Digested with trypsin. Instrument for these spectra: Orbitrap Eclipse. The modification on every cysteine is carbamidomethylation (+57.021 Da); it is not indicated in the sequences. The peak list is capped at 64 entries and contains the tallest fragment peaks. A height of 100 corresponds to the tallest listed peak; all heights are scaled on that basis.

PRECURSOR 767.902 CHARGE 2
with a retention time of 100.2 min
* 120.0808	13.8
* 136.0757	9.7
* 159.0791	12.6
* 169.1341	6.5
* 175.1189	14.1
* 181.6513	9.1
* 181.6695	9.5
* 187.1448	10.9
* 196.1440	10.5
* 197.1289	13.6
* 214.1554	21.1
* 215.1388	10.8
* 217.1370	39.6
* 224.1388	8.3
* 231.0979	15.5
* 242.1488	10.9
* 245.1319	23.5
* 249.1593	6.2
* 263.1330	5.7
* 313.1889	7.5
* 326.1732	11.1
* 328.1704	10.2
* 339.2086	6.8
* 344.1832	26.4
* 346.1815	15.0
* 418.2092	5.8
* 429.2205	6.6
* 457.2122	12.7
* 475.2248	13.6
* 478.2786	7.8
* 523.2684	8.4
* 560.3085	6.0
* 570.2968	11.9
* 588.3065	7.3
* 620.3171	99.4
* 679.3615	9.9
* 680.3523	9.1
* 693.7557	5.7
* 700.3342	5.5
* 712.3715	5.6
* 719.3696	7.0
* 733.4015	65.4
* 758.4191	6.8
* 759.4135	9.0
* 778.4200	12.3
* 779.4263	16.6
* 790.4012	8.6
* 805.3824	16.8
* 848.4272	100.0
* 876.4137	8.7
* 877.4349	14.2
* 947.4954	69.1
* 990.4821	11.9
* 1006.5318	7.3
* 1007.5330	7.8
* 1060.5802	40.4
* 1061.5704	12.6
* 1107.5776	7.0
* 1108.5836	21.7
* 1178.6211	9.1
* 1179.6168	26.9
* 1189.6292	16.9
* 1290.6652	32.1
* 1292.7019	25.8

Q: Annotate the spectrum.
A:
m/z 175.1189: y1
m/z 523.2684: y5
m/z 620.3171: y6
m/z 733.4015: y7
m/z 848.4272: y8
m/z 947.4954: y9
m/z 1060.5802: y10
m/z 1189.6292: y11
m/z 1290.6652: y12
m/z 245.1319: b2
m/z 346.1815: b3
m/z 475.2248: b4
m/z 588.3065: b5
m/z 328.1704: b3-H2O
m/z 457.2122: b4-H2O
m/z 570.2968: b5-H2O
m/z 1108.5836: b11-H2O
m/z 217.1370: a2
m/z 560.3085: a5
m/z 187.1448: int LT-CO
m/z 197.1289: int LT-H2O
m/z 215.1388: int LT
m/z 231.0979: int TE
m/z 326.1732: int DLP
m/z 344.1832: int LTE
m/z 120.0808: Imm-F

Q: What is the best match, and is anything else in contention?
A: MLTELVDLPGGSFR
Posterior probability: 99%
Probably co-isolated: QILATDIVTAFGQR/2 at m/z 766.93, with b2 242.1488, y7 778.4200, y9 1006.5318, y10 1107.5776, y11 1178.6211